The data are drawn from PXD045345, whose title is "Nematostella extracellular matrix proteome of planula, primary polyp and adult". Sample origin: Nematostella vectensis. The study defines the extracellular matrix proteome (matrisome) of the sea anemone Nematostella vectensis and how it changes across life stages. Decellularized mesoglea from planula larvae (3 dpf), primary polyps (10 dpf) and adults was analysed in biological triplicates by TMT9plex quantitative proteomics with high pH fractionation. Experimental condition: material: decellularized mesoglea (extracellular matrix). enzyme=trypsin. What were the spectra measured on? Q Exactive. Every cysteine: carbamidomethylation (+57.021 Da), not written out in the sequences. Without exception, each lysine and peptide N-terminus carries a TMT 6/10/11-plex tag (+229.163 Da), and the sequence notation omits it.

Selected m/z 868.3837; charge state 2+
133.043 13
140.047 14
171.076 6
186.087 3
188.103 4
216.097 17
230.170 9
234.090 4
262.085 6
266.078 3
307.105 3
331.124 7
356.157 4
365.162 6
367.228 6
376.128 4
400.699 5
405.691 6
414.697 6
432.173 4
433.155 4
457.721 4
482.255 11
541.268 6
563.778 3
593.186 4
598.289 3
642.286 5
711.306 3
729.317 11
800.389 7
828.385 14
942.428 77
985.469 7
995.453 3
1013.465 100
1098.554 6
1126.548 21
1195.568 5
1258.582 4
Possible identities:
* HDCSVNALCTNTD - very high
Modified residues: only the fixed ones | Elemental formula: C65[13C]4H111N20[15N]O27S2 | Calculated mass: 1734.7504 Da | Error: +1.4 ppm | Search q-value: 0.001 | Source protein: EGF-like domain-containing protein (NEMVEDRAFT_v1g80370, A7RGE4) | Location: 425-437 | Species: Nematostella vectensis | Observed mass: 1734.753 Da
Assignments: 1013.465: b7+ | 942.428: b6+ | 1126.548: b8+ | 216.097: int TN | 828.385: b5+ | 133.043: imm. C(cam) | 729.317: b4+ | 482.255: b2+ | 230.170: tag ion | 985.469: a7+ | 331.124: y3-H2O+ | 800.389: a5+ | 262.085: int CT | 367.228: b1+ | 1098.554: a8+ | 642.286: b3+ | 432.173: y4-H2O+ | 433.155: y4-NH3+ | 376.128: int CTN | 593.186: y5-NH3+ | 234.090: int CT-CO | 188.103: int TN-CO | 563.778: b8++ | 711.306: b4-H2O+ | 995.453: b7-H2O+ | 186.087: int NA